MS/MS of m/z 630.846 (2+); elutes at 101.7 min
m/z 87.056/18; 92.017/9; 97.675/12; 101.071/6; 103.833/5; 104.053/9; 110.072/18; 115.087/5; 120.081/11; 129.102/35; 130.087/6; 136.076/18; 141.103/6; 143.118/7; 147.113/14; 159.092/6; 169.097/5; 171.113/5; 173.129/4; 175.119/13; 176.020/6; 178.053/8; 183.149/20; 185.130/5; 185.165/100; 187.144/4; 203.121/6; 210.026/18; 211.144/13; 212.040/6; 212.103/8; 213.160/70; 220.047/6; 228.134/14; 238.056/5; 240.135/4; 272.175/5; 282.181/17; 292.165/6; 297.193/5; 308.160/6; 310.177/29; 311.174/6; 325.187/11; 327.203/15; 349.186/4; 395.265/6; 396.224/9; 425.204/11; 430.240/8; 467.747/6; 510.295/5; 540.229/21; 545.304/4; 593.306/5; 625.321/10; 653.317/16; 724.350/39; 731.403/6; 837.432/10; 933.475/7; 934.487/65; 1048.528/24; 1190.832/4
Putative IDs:
* VLNPIAIDDYK (low, 50%)
* VLNPLAIDDYK (low, 50%)
Fragment annotation for the first candidate:
87.056 → N immonium
129.102 → y1-H2O+
130.087 → y1-NH3+
136.076 → Y immonium
147.113 → y1+
183.149 → PI-CO internal
185.130 → IA internal
185.165 → a2+
211.144 → PI internal
212.103 → NP internal
213.160 → b2+
228.134 → LN internal
282.181 → PIA internal
292.165 → y2-H2O+
310.177 → y2+
325.187 → LNP internal
327.203 → b3+
395.265 → PIAI internal
396.224 → NPIA internal
425.204 → y3+
467.747 → y8++
510.295 → PIAID internal
540.229 → y4+
625.321 → PIAIDD internal
653.317 → y5+
724.350 → y6+
837.432 → y7+
934.487 → y8+
1048.528 → y9+

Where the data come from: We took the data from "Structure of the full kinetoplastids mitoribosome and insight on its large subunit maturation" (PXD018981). The study covers Leishmania tarentolae and Trypanosoma cruzi cruzi. Cleavage enzyme: trypsin. MS instrument: Q Exactive | fragmentation: HCD.